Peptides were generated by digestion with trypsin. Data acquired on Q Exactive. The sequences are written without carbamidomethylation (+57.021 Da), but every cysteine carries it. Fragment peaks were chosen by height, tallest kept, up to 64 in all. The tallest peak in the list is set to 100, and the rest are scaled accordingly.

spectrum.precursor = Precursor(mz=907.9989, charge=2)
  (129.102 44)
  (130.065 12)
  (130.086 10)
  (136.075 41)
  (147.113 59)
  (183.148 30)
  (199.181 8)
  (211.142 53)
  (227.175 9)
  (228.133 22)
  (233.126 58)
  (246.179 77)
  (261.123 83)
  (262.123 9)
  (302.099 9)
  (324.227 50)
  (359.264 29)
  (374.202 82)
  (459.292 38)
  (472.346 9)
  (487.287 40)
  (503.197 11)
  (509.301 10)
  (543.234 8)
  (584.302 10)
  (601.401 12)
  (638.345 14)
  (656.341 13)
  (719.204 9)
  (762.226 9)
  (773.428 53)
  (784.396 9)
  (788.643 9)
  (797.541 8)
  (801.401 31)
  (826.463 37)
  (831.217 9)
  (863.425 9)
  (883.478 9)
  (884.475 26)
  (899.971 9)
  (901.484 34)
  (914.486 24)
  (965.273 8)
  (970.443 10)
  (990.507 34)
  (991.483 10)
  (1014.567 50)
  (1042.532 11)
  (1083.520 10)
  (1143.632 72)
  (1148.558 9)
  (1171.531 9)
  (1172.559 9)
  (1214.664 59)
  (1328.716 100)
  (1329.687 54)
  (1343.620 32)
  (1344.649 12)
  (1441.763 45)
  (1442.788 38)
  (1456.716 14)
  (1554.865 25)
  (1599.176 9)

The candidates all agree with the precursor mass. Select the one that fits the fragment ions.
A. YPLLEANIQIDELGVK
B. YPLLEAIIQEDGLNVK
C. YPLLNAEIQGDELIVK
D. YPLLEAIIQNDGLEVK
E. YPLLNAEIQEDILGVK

(C)
Count of matched b and y ions: 14 for A, 9 for B, 20 for C, 9 for D and 16 for E.

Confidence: 99%
Assignments:
129.102: y1-H2O
130.086: y1-NH3
136.075: immonium Y
147.113: y1
183.148: internal PL-CO
211.142: internal PL
227.175: internal LL
228.133: internal LN
233.126: a2
246.179: y2
261.123: b2
324.227: internal PLL
359.264: y3
374.202: b3
459.292: a4
472.346: y4
487.287: b4
509.301: internal PLLNA
584.302: b5-NH3
601.401: y5
638.345: internal PLLNAE
656.341: y12-NH3++
773.428: y7
784.396: b7-NH3
801.401: b7
826.463: y15++
883.478: y8-H2O
884.475: y8-NH3
901.484: y8
914.486: b8
1014.567: y9
1042.532: b9
1143.632: y10
1214.664: y11
1328.716: y12
1343.620: b12
1441.763: y13
1456.716: b13
1554.865: y14